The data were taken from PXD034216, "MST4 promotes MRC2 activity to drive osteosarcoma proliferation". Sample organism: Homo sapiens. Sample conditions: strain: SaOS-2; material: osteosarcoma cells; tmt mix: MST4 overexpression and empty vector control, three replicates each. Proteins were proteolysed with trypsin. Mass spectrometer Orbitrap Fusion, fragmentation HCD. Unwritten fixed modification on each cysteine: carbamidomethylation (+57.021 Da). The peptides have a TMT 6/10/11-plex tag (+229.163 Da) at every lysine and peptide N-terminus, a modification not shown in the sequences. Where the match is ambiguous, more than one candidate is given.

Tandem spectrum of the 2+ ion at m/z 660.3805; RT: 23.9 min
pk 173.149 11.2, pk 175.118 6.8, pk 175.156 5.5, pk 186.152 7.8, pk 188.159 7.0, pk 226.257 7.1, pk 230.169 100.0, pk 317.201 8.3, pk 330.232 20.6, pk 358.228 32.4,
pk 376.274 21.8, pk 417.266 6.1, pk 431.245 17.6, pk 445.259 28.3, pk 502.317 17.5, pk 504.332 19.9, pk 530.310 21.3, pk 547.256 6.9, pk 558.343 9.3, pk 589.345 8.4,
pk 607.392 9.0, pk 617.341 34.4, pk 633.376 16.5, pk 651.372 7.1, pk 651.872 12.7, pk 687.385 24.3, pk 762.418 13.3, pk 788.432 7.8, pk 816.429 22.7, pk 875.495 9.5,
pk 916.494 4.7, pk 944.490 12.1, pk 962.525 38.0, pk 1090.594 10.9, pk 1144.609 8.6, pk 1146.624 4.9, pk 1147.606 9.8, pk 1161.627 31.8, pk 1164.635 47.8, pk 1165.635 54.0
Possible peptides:
  QSLEEQK	secure, 99%
Mods: only the fixed ones
Mass error: -2.6 ppm
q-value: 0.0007
Peak identities: 230.169 (cleaved tag); 330.232 (a1+); 358.228 (b1+); 376.274 (y1+); 417.266 (a2+); 445.259 (b2+); 504.332 (y2+); 558.343 (b3+); 633.376 (y3+); 651.372 (precursor-H2O++); 651.872 (precursor-NH3++); 687.385 (b4+); 762.418 (y4+); 788.432 (a5+); 816.429 (b5+); 875.495 (y5+); 916.494 (a6+); 944.490 (b6+); 962.525 (y6+)